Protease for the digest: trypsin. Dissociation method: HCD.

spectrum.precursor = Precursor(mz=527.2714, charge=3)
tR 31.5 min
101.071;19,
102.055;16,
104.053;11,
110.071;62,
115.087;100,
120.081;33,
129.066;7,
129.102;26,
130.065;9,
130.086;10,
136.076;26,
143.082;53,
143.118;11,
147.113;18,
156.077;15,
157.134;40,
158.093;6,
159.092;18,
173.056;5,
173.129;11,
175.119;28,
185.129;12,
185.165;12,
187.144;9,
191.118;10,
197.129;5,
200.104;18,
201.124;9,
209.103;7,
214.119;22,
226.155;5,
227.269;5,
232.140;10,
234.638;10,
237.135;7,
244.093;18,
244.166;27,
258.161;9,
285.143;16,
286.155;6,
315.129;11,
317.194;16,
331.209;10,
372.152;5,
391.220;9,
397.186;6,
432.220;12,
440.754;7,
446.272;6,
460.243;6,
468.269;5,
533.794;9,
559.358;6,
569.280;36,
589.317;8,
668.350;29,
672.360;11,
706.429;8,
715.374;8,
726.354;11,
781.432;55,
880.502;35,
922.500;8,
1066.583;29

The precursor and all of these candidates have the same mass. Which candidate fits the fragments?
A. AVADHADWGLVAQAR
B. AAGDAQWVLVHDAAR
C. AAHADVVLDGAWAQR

Answer: B
Matched b and y fragment ions: 1 for A, 15 for B and 2 for C.

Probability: 99%
What each peak is: y(1) = 175.119 | y(3) = 317.194 | y(4) = 432.220 | y(5) = 569.280 | y(5)++ = 285.143 | y(6) = 668.350 | y(7) = 781.432 | y(7)++ = 391.220 | y(8) = 880.502 | y(8)++ = 440.754 | y(9) = 1066.583 | y(9)++ = 533.794 | b(2) = 143.082 | b(3) = 200.104 | b(4) = 315.129 | y(1)-NH3 = 158.093 | a(2) = 115.087 | internal AG = 129.066 | internal GD = 173.056 | internal VH = 237.135 | internal AGD = 244.093 | internal WV-CO = 258.161 | internal WV = 286.155 | internal GDAQ = 372.152 | imm(Q) = 101.071 | imm(H) = 110.071 | imm(W) = 159.092